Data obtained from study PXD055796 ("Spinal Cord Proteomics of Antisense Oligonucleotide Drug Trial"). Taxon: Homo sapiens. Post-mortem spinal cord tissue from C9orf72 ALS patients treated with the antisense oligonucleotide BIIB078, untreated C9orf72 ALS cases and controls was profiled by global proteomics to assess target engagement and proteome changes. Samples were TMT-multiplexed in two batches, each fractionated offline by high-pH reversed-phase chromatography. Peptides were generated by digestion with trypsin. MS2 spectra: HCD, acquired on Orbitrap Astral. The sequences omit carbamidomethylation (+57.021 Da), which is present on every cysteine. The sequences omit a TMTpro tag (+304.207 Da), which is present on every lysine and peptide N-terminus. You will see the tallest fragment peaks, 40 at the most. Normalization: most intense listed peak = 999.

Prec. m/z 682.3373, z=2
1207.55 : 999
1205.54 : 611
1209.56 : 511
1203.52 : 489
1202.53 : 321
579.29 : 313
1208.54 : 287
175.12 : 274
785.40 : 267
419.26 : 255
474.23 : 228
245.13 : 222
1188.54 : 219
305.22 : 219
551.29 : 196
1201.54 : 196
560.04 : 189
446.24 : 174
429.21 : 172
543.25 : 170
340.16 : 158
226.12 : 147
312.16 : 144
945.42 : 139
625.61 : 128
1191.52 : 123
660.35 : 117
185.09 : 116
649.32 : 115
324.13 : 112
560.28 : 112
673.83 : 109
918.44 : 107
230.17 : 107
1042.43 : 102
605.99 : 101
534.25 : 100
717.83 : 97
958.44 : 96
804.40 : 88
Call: NCPQNPSSR [0.99]
Molecular formula: C48[13C]7H91N17[15N]2O19S
Bonds covered: 5 of 8
Protein match: Catenin alpha-3 (CTNNA3, Q9UI47)
Species: Homo sapiens
Precursor neutral mass: 1362.660 Da
Specificity: one end was not made by the enzyme
Fragment matches:
1207.55 : 999 <unassigned>
1205.54 : 611 <unassigned>
1209.56 : 511 <unassigned>
1203.52 : 489 <unassigned>
1202.53 : 321 <unassigned>
579.29 : 313 <b2>
1208.54 : 287 <unassigned>
175.12 : 274 <y1>
785.40 : 267 <y7>
419.26 : 255 <b1>
474.23 : 228 <unassigned>
245.13 : 222 <y2-NH3>
1188.54 : 219 <unassigned>
305.22 : 219 <whole tag>
551.29 : 196 <a2>
1201.54 : 196 <unassigned>
560.04 : 189 <unassigned>
446.24 : 174 <y4>
429.21 : 172 <y4-NH3>
543.25 : 170 <y5-NH3>
340.16 : 158 <internal PQN>
226.12 : 147 <unassigned>
312.16 : 144 <unassigned>
945.42 : 139 <y8>
625.61 : 128 <unassigned>
1191.52 : 123 <unassigned>
660.35 : 117 <unassigned>
185.09 : 116 <unassigned>
649.32 : 115 <unassigned>
324.13 : 112 <unassigned>
560.28 : 112 <y5>
673.83 : 109 <prec-NH3 2+>
918.44 : 107 <b5>
230.17 : 107 <unassigned>
1042.43 : 102 <unassigned>
605.99 : 101 <unassigned>
534.25 : 100 <unassigned>
717.83 : 97 <unassigned>
958.44 : 96 <unassigned>
804.40 : 88 <b4>